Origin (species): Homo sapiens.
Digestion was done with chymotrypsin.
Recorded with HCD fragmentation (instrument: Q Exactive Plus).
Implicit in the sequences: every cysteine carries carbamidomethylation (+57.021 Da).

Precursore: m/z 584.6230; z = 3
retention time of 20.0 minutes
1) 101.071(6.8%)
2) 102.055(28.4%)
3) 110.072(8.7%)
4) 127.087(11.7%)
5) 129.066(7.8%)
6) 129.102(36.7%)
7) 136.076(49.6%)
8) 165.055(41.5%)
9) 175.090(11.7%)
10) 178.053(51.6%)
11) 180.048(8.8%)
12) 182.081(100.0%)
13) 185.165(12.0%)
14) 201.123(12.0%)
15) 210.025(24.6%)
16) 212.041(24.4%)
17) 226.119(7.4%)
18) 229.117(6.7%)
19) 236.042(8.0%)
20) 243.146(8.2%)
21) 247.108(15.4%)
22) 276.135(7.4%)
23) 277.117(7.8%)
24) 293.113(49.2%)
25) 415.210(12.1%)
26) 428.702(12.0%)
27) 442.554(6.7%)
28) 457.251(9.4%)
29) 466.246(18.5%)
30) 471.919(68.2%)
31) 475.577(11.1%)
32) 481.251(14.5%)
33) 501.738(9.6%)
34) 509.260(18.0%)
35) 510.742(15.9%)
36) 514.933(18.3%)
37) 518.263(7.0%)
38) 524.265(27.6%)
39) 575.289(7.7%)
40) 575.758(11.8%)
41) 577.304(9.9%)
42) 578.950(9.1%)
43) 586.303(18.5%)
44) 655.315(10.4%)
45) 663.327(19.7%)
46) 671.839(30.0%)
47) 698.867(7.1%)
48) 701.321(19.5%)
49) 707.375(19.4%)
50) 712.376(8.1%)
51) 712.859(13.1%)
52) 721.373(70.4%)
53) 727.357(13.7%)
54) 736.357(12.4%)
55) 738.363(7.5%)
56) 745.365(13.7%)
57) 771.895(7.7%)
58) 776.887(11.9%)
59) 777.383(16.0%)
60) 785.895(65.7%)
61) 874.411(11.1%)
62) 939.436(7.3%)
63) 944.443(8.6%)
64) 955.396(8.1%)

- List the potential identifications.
  GKRDEDKDKVGNVEY
Reliability: secure, 99%

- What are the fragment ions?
  102.055 immonium E | 136.076 immonium Y | 182.081 y(1) | 201.123 int(VE-CO) | 229.117 int(VE) | 293.113 y(2)-H2O | 415.210 b(7) 2+ | 457.251 b(4) | 577.304 b(10)-H2O 2+ | 578.950 precursor-NH3 3+ | 663.327 b(12)-NH3 2+ | 671.839 b(12) 2+ | 701.321 b(6) | 712.859 b(13)-NH3 2+ | 721.373 b(13) 2+ | 776.887 b(14)-H2O 2+ | 777.383 b(14)-NH3 2+ | 785.895 b(14) 2+ | 944.443 b(8)

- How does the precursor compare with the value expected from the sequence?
  Calculated m/z: 584.6235; error: -0.8 ppm.

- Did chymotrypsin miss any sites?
  None present.

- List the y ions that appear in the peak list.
  y1.